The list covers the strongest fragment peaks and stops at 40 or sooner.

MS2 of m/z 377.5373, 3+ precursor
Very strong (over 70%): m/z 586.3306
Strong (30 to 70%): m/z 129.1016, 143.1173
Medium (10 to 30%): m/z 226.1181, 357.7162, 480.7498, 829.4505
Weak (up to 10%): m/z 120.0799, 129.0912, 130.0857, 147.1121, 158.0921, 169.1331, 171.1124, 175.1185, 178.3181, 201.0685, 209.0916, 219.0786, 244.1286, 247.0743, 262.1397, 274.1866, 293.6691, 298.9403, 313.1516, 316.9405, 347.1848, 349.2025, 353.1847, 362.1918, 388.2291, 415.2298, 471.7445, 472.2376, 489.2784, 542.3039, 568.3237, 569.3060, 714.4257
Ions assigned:
y1 +R 175.1185
y2 +V 274.1866
y3 +N 388.2291
y4 +T 489.2784
y5 +P 586.3306
y5(2+) 293.6691
y6 +K 714.4257
y6(2+) 357.7162
y7 +D 829.4505
y7(2+) 415.2298
y8(2+) +M 480.7498
b2 +GL 171.1124
y1-17 158.0921
y5-18 568.3237
y5-17 569.3060
y6-17(2+) 349.2025
y8-18(2+) 471.7445
y8-17(2+) 472.2376
b6-17(2+) 313.1516
a2 143.1173
int MD-28 219.0786
int DK 244.1286
int MD 247.0743
Candidates:
* GLMDKPTNVR (0.99)
Precursor error: -1.2 ppm
Cleavages seen: 8 of 9
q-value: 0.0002
Order taken from the database: G1-L2

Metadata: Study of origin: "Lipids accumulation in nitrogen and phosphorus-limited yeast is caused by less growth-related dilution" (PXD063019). Species listed for the study: Yarrowia lipolytica and Rhodotorula toruloides. Sample conditions: strain: IFO0880; material: cells; method: label-free data-dependent acquisition, Orbitrap Fusion Lumos. Cleaved with trypsin. Fragmentation used: HCD.